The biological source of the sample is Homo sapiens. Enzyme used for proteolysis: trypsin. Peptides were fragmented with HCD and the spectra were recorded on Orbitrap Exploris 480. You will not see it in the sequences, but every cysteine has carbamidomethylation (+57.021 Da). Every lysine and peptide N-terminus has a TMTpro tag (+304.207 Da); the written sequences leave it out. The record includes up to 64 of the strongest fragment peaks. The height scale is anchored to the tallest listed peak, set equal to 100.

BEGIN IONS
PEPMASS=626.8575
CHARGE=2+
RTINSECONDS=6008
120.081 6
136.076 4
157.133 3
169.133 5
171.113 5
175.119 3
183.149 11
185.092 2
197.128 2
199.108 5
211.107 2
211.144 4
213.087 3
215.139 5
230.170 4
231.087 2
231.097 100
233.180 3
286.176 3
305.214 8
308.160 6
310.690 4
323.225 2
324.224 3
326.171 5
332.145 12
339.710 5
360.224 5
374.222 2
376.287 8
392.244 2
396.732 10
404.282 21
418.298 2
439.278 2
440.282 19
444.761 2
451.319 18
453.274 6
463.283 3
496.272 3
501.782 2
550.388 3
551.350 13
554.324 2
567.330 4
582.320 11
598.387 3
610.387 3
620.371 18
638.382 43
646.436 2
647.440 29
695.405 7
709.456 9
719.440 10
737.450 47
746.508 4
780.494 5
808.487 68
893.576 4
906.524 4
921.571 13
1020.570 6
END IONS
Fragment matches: 231.097 (y2), 332.145 (y3), 404.282 (b1), 551.350 (b2), 638.382 (b3), 737.450 (b4), 808.487 (b5), 921.571 (b6), 213.087 (y2-H2O), 620.371 (b3-H2O), 719.440 (b4-H2O), 376.287 (a1), 610.387 (a3), 709.456 (a4), 780.494 (a5), 893.576 (a6), 171.113 (int. VA), 197.128 (int. IT-H2O), 199.108 (int. TP), 215.139 (int. IT), 286.176 (int. AIT), 120.081 (Imm-F), 305.214 (intact tag)
Match: VFSVAITPD, probability 99%
Elemental formula: C52[13C]7H94N10[15N]2O17
Precursor error: -2.5 ppm
Share of listed intensity explained: 65%
Backbone bonds with an ion: 7 of 8
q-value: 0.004
From protein: Collagen alpha-1(VI) chain (COL6A1, P12109)
Location: 186-194
Protein's organism: Homo sapiens
Measured neutral mass: 1251.700 Da
Peptide ends: one end was not made by the enzyme
Order not fixed by the main ion series: P8-D9